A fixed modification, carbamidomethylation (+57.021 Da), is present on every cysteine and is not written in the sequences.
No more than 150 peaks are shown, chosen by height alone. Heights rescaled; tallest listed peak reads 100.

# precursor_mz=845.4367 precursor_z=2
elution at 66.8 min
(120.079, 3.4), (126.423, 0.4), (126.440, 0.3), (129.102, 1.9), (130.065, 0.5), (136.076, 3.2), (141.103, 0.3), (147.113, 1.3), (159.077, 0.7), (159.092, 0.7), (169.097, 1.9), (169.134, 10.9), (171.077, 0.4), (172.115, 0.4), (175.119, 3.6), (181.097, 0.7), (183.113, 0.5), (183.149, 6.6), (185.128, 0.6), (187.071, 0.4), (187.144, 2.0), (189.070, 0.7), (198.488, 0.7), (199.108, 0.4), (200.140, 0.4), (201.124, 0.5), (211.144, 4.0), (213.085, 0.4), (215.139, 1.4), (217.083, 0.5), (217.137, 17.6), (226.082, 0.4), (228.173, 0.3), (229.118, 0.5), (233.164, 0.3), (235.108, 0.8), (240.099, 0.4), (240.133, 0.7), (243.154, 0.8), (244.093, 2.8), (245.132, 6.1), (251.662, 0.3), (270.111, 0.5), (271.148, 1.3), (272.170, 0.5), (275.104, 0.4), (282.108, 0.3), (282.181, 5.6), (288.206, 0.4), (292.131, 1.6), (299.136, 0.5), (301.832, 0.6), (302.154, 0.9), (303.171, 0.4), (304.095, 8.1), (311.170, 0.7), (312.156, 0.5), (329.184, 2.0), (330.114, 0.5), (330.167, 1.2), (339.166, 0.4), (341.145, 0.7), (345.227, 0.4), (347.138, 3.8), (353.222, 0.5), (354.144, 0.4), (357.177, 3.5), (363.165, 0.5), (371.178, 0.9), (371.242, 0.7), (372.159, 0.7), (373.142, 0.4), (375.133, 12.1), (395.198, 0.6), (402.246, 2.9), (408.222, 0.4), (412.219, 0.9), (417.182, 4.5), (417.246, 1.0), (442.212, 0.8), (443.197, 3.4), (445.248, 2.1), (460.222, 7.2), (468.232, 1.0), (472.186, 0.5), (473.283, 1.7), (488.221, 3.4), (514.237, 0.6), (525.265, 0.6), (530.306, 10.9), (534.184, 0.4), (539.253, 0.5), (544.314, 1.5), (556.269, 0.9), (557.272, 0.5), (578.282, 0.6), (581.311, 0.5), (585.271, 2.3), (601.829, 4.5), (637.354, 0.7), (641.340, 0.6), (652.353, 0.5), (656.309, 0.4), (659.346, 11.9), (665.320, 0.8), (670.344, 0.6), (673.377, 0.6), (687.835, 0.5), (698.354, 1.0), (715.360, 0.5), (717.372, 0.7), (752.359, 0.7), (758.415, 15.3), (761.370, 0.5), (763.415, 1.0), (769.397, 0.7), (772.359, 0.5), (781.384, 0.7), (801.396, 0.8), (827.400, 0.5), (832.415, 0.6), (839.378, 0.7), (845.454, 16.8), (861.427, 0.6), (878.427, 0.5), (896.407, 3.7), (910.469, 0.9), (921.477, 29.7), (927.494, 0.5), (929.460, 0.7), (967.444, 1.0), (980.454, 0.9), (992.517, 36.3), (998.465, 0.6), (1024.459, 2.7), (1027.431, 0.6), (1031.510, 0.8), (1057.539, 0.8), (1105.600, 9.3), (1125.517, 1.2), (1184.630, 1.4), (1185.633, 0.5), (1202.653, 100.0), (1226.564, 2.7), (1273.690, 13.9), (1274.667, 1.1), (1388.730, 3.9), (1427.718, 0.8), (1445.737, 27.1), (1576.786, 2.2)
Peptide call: IMGDAPIAYVEGAGGIR
Confidence: 99%
Other possibilities: none found
Elemental formula: C74H120N20O23S
Matched intensity: 76%
Bonds covered: 16 of 16
Source protein: OBG-type G domain-containing protein (SMACR_06550, A0A8S8ZW52)
Taxon: Sordaria macrospora
Measured neutral mass: 1688.859 Da
Interpreted peaks: 136.08: immonium Y, 141.10: AP-CO internal, 159.08: DA-CO internal, 169.10: AP internal, 175.12: y_1, 183.15: PI-CO internal, 185.13: IA internal, 187.07: DA internal, 189.07: MG internal, 201.12: VE-CO internal, 211.14: PI internal, 217.14: a_2, 229.12: VE internal, 235.11: AY internal, 244.09: GDA internal, 245.13: b_2, 282.18: API internal, 288.21: y_2, 302.15: b_3, 304.10: MGD internal, 341.15: GDAP internal, 345.23: y_3, 357.18: VEGA internal, 375.13: MGDA internal, 402.25: y_4, 417.18: b_4, 445.25: PIAY internal, 460.22: a_5, 473.28: y_5, 488.22: b_5, 530.31: y_6, 544.31: PIAYV internal, 557.27: a_6, 585.27: b_6, 601.83: y_12^2, 637.35: y_13^2, 641.34: y_7-H2O, 659.35: y_7, 698.35: b_7, 758.42: y_8, 769.40: b_8, 921.48: y_9, 992.52: y_10, 1105.60: y_11, 1202.65: y_12, 1273.69: y_13, 1427.72: y_15-H2O, 1445.74: y_15, 1576.79: y_16

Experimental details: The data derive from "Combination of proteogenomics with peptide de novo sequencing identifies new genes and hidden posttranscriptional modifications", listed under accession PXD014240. Source species: Sordaria macrospora. Sample conditions: strain: R19027 (wild type); genotype: wild type; genome: PRJNA391581; material: mycelium; time: 7 days; medium: BMM liquid medium; method: trypsin digestion, pH 8. Cleavage enzyme: trypsin.